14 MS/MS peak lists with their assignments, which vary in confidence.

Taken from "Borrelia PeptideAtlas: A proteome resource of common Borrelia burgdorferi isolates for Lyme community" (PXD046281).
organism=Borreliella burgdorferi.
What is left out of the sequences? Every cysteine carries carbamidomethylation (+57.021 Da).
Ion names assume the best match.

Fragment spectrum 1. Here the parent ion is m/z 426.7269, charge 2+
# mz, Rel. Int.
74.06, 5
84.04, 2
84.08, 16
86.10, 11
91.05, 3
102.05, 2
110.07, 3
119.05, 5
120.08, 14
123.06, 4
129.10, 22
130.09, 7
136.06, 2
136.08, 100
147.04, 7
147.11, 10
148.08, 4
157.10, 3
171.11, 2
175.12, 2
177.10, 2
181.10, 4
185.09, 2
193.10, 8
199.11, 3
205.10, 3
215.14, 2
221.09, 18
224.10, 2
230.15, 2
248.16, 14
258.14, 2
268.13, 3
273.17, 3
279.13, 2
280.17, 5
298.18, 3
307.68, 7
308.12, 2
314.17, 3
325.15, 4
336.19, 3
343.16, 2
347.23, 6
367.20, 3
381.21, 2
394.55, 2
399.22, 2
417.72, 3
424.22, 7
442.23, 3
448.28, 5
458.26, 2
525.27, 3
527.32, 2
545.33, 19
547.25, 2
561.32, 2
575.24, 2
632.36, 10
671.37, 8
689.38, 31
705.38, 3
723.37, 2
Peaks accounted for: -
Likeliest peptide: no reliable match

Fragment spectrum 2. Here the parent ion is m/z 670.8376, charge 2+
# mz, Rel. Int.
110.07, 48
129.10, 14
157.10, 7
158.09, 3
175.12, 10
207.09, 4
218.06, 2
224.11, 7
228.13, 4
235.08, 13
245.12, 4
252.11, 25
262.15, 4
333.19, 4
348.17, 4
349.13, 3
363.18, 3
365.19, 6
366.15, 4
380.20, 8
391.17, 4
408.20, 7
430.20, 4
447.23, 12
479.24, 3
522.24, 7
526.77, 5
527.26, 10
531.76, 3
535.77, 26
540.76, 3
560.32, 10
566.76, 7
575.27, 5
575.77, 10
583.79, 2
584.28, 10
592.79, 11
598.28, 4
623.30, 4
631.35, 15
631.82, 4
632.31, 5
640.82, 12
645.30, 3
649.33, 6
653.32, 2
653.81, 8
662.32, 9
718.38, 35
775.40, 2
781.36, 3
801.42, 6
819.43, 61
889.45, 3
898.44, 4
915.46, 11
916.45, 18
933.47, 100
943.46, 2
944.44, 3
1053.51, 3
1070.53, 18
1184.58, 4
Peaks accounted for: {"175.12": "y1", "262.15": "y2", "333.19": "y3", "447.23": "y4", "560.32": "y5", "631.35": "y6", "718.38": "y7", "819.43": "y8", "933.47": "y9", "1070.53": "y10", "535.77": "y10++", "1184.58": "y11", "592.79": "y11++", "158.09": "y1-NH3", "245.12": "y2-NH3", "430.20": "y4-NH3", "801.42": "y8-H2O", "915.46": "y9-H2O", "916.45": "y9-NH3", "1053.51": "y10-NH3", "526.77": "y10-H2O++", "527.26": "y10-NH3++", "583.79": "y11-H2O++", "584.28": "y11-NH3++", "224.11": "internal NH-CO", "228.13": "internal IN", "252.11": "internal NH", "366.15": "internal NHN", "110.07": "H immonium"}
Likeliest peptide: (+42.01)-INHNTSAINASR picked at isotope +1 (0.60); (+42.01)-IN(+0.98)HNTSAINASR (0.30)
A deamidated peptide is hard to tell from a heavier isotope of the unmodified one.

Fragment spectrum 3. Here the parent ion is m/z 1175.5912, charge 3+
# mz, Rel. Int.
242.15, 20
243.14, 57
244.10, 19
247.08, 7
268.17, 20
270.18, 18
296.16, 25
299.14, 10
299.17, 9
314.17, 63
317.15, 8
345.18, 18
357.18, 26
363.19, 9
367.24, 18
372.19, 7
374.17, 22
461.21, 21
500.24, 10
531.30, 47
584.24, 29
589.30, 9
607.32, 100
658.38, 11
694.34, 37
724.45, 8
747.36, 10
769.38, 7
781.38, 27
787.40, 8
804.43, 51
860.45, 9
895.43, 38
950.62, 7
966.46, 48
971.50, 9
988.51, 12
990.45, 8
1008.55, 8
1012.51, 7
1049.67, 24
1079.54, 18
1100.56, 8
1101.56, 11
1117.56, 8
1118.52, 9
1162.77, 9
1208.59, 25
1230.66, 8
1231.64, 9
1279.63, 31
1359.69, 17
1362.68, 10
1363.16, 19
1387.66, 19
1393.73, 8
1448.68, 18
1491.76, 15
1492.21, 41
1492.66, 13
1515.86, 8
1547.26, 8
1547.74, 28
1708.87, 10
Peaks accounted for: -
Likeliest peptide: unassigned

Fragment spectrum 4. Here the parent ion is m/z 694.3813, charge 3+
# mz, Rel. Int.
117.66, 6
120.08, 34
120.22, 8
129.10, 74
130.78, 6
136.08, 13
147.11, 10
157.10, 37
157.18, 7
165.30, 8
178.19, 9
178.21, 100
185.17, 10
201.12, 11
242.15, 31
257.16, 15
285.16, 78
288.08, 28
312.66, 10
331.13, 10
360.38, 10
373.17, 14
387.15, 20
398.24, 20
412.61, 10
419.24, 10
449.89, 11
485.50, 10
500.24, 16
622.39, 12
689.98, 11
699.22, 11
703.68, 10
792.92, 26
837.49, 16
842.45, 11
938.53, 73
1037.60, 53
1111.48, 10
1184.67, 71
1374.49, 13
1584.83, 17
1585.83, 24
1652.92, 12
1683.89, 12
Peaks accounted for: -
Likeliest peptide: unknown

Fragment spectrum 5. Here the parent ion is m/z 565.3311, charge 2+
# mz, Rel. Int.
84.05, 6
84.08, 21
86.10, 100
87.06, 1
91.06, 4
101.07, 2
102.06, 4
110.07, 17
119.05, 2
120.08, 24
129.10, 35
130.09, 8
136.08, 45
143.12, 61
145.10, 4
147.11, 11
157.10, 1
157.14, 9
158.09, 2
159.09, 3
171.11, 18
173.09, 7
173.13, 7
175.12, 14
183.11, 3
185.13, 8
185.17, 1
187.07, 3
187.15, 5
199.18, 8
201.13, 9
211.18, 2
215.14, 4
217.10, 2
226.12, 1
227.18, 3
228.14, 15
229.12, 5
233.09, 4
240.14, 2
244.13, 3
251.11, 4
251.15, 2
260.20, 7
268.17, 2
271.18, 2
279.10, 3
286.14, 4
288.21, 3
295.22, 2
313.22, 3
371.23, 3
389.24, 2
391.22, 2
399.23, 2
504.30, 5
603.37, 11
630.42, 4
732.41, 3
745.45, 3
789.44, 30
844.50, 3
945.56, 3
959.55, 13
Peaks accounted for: {"147.11": "y1", "260.20": "y2", "959.55": "y8", "171.11": "b1", "286.14": "b2", "399.23": "b3", "129.10": "y1-H2O", "130.09": "y1-NH3", "143.12": "a1", "371.23": "a3", "84.08": "K-NH3 immonium", "86.10": "L/I immonium"}
Likeliest peptide: (+42.01)-KN(+0.98)ILN(+0.98)KN(+0.98)IK (0.98)
Modifications: acetylation on the N-terminus, deamidation on N2, deamidation on N5 and deamidation on N7; Precursor error: +7.6 ppm; Backbone bonds with an ion: 5 of 8

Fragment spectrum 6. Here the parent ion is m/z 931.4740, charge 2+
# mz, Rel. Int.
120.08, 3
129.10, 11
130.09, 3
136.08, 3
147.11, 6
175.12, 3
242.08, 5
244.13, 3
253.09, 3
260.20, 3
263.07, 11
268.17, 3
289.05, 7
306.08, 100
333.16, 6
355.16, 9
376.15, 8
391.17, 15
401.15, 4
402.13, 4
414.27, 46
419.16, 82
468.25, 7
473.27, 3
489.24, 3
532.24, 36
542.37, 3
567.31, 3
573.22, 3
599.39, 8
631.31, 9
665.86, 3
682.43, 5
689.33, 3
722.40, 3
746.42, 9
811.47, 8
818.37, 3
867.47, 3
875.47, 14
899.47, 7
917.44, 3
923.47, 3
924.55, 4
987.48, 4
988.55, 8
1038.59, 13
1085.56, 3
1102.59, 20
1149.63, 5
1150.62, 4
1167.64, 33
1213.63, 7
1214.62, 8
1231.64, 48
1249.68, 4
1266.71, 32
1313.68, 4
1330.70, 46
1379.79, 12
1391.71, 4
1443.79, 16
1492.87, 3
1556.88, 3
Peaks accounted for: {"147.11": "y1", "260.20": "y2", "414.27": "y4", "542.37": "y5", "599.39": "y6", "746.42": "y7", "875.47": "y8", "988.55": "y9", "1102.59": "y10", "1231.64": "y11", "1330.70": "y12", "665.86": "y12++", "1443.79": "y13", "722.40": "y13++", "1556.88": "y14", "129.10": "y1-H2O", "130.09": "y1-NH3", "682.43": "y7-CH4SO", "811.47": "y8-CH4SO", "924.55": "y9-CH4SO", "1038.59": "y10-CH4SO", "1085.56": "y10-NH3", "1167.64": "y11-CH4SO", "1213.63": "y11-H2O", "1214.62": "y11-NH3", "1266.71": "y12-CH4SO", "1313.68": "y12-NH3", "1379.79": "y13-CH4SO", "1492.87": "y14-CH4SO", "268.17": "internal PGL", "333.16": "internal M(+15.99)GK", "473.27": "internal M(+15.99)LLV"}
Likeliest peptide: (+42.01)-DM(+15.99)LLVENIEM(+15.99)GKPGLK picked at isotope +1 (0.99)
Modifications: acetylation on the N-terminus, oxidation on M2 and oxidation on M10; Backbone bonds with an ion: 13 of 15

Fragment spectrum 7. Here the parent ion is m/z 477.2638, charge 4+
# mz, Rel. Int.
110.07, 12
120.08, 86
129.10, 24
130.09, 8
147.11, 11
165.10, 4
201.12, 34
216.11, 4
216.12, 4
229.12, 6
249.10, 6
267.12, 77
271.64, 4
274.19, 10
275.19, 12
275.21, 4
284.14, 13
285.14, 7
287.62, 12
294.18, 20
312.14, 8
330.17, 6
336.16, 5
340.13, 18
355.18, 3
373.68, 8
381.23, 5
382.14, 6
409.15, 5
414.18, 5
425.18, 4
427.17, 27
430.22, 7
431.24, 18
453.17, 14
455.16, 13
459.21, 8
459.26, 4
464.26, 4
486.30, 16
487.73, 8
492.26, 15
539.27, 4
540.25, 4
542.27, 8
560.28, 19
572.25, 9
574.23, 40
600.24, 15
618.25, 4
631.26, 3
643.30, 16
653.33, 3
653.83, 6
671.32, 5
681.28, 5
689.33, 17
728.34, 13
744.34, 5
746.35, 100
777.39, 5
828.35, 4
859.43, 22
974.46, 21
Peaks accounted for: -
Likeliest peptide: no confident match

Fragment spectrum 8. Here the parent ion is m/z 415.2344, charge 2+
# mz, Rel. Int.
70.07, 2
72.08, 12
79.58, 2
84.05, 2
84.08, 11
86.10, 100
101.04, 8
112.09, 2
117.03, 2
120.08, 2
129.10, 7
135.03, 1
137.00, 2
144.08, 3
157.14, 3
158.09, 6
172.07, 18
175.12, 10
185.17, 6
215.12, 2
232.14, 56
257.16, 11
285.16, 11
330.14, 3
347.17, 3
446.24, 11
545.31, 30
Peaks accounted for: {"175.12": "y1", "232.14": "y2", "347.17": "y3", "446.24": "y4", "545.31": "y5", "158.09": "y1-NH3", "215.12": "y2-NH3", "330.14": "y3-NH3", "72.08": "V immonium", "86.10": "L/I immonium", "112.09": "R-NH3 immonium"}
Likeliest peptide: (+42.01)-GAIVVDGR picked at isotope +1 (0.99)
Modifications: acetylation on the N-terminus; Backbone bonds with an ion: 5 of 7

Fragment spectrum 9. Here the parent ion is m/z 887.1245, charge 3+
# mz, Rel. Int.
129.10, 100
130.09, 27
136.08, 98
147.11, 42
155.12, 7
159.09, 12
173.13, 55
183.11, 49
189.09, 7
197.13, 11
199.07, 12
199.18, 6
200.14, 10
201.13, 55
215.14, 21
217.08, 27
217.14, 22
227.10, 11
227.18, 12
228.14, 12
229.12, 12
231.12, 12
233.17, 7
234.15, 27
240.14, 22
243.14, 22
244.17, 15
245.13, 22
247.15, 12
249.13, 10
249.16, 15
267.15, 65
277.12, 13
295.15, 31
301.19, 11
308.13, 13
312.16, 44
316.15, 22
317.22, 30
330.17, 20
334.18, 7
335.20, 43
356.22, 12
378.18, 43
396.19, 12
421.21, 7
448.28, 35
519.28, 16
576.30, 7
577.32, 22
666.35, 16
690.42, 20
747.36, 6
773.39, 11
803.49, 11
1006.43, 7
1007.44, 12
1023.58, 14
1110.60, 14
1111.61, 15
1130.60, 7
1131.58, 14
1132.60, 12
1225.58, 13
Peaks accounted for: -
Likeliest peptide: no peptide assigned

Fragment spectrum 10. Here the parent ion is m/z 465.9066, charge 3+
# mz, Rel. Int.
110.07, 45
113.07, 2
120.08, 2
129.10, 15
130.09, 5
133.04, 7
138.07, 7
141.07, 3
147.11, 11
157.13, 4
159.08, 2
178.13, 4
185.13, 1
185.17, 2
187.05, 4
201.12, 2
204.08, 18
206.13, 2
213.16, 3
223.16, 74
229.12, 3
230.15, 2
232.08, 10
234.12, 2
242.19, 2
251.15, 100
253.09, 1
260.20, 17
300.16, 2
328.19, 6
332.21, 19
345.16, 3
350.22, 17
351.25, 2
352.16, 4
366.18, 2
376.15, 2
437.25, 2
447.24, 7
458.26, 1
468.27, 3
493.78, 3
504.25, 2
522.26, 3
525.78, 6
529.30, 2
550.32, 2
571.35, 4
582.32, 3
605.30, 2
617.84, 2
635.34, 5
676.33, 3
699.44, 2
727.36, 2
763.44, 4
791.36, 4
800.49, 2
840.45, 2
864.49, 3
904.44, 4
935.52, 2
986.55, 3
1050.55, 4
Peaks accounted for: {"147.11": "y1", "260.20": "y2", "522.26": "y4", "635.34": "y5", "763.44": "y6", "864.49": "y7", "935.52": "y8", "468.27": "y8++", "1050.55": "y9", "525.78": "y9++", "582.32": "y10++", "617.84": "y11++", "232.08": "b2", "345.16": "b3", "129.10": "y1-H2O", "130.09": "y1-NH3", "242.19": "y2-H2O", "458.26": "y4-CH4SO", "504.25": "y4-H2O", "571.35": "y5-CH4SO", "699.44": "y6-CH4SO", "800.49": "y7-CH4SO", "986.55": "y9-CH4SO", "493.78": "y9-CH4SO++", "550.32": "y10-CH4SO++", "133.04": "a1", "204.08": "a2", "300.16": "internal AID", "376.15": "internal LM(+15.99)D"}
Likeliest peptide: CAIDATKLM(+15.99)DIK picked at isotope +1 (0.99)
Modifications: oxidation on M9; Backbone bonds with an ion: 10 of 11

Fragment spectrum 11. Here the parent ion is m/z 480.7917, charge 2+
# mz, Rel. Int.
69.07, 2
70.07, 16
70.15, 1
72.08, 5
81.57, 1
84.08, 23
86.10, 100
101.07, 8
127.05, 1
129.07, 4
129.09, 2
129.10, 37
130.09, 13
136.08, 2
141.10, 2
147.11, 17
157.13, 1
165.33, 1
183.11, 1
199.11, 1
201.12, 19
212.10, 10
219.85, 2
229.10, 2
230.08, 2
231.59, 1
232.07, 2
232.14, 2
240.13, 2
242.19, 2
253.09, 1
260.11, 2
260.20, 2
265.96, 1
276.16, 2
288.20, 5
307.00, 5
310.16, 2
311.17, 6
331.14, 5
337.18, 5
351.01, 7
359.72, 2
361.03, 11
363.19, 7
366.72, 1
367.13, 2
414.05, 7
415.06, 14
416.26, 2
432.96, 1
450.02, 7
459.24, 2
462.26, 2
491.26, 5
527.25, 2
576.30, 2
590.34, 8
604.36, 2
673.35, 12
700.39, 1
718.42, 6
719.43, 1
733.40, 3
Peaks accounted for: {"147.11": "y1", "260.20": "y2", "491.26": "y4", "590.34": "y5", "718.42": "y6", "359.72": "y6++", "416.26": "y7++", "129.07": "b2", "700.39": "b7", "129.10": "y1-H2O", "130.09": "y1-NH3", "242.19": "y2-H2O", "101.07": "a2", "232.07": "internal CA", "260.11": "internal VC", "331.14": "internal VCA", "459.24": "internal KVCA", "72.08": "V immonium", "84.08": "K-NH3 immonium", "86.10": "L/I immonium", "719.43": "y6 M+1"}
Likeliest peptide: GALKVCAIK picked at isotope +1 (0.99)
Modifications: only the fixed ones; Backbone bonds with an ion: 6 of 8

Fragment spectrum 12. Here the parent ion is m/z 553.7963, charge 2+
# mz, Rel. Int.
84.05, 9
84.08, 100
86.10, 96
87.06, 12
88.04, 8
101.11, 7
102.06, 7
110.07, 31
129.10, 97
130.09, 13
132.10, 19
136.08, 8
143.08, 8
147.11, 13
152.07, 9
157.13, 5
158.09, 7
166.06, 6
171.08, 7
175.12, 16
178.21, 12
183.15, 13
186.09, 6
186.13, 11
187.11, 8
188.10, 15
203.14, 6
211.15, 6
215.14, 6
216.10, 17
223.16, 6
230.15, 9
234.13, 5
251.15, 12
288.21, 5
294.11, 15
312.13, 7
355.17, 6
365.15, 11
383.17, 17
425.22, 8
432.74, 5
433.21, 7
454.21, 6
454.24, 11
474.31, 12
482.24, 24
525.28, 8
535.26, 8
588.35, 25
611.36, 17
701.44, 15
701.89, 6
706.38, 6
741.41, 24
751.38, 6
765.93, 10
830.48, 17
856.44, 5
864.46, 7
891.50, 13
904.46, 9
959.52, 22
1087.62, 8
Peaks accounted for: {"147.11": "y1", "474.31": "y4", "588.35": "y5", "701.44": "y6", "830.48": "y7", "129.10": "y1-H2O", "130.09": "y1-NH3", "84.05": "E-H2O immonium", "84.08": "K-NH3 immonium", "86.10": "L/I immonium", "87.06": "N immonium", "101.11": "K immonium", "102.06": "E immonium", "136.08": "Y immonium"}
Likeliest peptide: (+42.01)-YAELNKAQK (0.99)
Modifications: acetylation on the N-terminus; Precursor error: +1.1 ppm; Backbone bonds with an ion: 5 of 8

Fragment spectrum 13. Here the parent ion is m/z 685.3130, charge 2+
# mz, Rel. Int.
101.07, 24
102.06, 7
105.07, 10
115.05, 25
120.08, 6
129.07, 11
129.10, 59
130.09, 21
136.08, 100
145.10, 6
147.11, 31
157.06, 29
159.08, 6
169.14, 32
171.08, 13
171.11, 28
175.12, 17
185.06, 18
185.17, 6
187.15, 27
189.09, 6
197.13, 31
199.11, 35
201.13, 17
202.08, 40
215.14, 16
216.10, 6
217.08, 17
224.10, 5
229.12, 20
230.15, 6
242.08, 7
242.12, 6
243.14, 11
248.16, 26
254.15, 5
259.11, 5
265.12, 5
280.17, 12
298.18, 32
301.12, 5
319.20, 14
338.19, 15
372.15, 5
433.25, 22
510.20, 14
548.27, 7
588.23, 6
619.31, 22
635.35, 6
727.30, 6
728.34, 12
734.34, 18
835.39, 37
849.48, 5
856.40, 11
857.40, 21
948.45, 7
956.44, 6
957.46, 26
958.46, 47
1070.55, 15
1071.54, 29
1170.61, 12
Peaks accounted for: {"147.11": "y1", "248.16": "y2", "319.20": "y3", "433.25": "y4", "548.27": "y5", "619.31": "y6", "734.34": "y7", "835.39": "y8", "129.10": "y1-H2O", "130.09": "y1-NH3", "230.15": "y2-H2O", "265.12": "a2", "301.12": "internal ADN", "372.15": "internal ADNA", "136.08": "Y immonium"}
Likeliest peptide: (+42.01)-YSQ(+0.98)ITDADNATK (0.55); (+42.01)-YSQITDADNATK picked at isotope +1 (0.30)
A deamidated peptide is hard to tell from a heavier isotope of the unmodified one.

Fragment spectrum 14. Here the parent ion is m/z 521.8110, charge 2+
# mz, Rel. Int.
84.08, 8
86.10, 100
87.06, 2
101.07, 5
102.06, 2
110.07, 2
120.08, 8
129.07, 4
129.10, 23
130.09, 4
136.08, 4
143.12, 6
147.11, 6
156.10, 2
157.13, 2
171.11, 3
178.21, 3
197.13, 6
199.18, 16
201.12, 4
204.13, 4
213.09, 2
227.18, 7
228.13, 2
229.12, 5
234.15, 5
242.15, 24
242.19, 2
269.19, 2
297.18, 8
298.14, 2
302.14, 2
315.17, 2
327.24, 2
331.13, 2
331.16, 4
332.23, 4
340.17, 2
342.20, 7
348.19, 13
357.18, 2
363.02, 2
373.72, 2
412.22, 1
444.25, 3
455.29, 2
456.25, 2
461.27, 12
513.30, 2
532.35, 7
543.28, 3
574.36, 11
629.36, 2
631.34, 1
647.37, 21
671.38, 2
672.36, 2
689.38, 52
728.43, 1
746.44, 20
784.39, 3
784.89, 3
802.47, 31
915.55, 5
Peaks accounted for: -
Likeliest peptide: none found